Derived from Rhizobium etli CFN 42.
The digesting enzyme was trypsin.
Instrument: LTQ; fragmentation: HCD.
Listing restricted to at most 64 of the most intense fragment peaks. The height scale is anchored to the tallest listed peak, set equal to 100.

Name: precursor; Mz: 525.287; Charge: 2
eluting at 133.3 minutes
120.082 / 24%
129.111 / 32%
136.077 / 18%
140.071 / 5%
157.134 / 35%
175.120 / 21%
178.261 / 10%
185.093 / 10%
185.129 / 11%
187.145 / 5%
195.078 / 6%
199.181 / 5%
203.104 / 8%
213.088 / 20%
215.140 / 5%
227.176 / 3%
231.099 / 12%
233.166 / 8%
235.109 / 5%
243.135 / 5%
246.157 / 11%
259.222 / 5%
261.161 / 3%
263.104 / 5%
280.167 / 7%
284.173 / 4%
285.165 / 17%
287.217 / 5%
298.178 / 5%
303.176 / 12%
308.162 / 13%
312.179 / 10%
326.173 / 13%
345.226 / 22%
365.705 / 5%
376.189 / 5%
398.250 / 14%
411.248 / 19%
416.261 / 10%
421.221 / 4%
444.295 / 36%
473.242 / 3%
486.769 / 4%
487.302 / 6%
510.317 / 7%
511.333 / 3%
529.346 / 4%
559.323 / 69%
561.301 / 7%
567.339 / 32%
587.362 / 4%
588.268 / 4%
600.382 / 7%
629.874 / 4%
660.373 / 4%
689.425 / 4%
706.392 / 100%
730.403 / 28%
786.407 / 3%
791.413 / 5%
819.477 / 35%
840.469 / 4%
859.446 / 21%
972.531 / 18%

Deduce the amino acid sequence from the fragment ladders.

The precursor ion (m/z 525.287, charge 2+) has a neutral mass of 1048.559 Da.

y ladder from the C-terminus, baseline water + proton = 19.018:
y1 175.120: +156.102 = R
y2 246.157: +71.037 = A
y3 345.226: +99.069 = V
y4 444.295: +99.069 = V
y5 559.323: +115.028 = D
y6 706.392: +147.069 = F
y7 819.477: +113.085 = L/I
Whole peptide (MH+) minus the last y ion: 230.09 = a gap (could be E + T, or M + V, in either order)

These singly charged ions give only part of the sequence: <gap 230.09>LFDVVAR. I and L are not distinguished.

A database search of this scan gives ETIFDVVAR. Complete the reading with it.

230.09 Da is ET, whose residues add up to 230.090.
Total: 1048.555 Da calculated, 1048.559 Da from the precursor.

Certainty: 0.99
Fragment matches: 175.120 y1, 246.157 y2, 345.226 y3, 444.295 y4, 559.323 y5, 280.167 y5^2, 706.392 y6, 819.477 y7, 231.099 b2, 213.088 b2-H2O, 326.173 b3-H2O, 473.242 b4-H2O, 588.268 b5-H2O, 786.407 b7-H2O, 203.104 a2, 187.145 internal TI-CO, 215.140 internal TI, 233.166 internal IF-CO, 235.109 internal FD-CO, 261.161 internal IF, 263.104 internal FD, 376.189 internal IFD, 120.082 imm(F)